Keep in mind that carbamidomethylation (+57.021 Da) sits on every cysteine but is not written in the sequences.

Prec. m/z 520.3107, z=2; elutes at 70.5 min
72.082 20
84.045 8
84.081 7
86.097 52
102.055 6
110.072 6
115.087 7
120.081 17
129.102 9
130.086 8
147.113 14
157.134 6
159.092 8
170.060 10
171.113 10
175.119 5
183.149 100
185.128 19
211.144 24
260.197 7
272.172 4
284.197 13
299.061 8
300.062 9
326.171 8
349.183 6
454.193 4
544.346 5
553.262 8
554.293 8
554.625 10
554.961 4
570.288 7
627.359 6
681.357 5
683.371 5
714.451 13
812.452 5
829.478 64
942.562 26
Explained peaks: 147.113 is y1 +K | 260.197 is y2 +L | 544.346 is y5 +ANV | 714.451 is y7 +GL | 829.478 is y8 +D | 942.562 is y9 +L | 211.144 is b2 +PL | 326.171 is b3 +D | 681.357 is b7 | 129.102 is y1-H2O | 130.086 is y1-NH3 | 812.452 is y8-NH3 | 183.149 is a2 | 157.134 is internal LA-CO | 171.113 is internal GL | 185.128 is internal LA | 72.082 is immonium V | 84.081 is immonium K-NH3 | 86.097 is immonium L/I
Putative peptide: PLDGLANVLK - 99%
Formula: C47H82N12O14
Mass error: -0.5 ppm
Bonds covered: 7 of 9
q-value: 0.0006
Order not shown by the fragments: G4-L5, A6-N7

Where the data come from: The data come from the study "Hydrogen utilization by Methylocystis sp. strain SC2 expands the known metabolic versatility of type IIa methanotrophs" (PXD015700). The sample was obtained from Methylocystis hydrogenophila. Experimental condition: strain: SC2; material: cells. The sample was digested using trypsin. For these measurements the instrument was Q Exactive.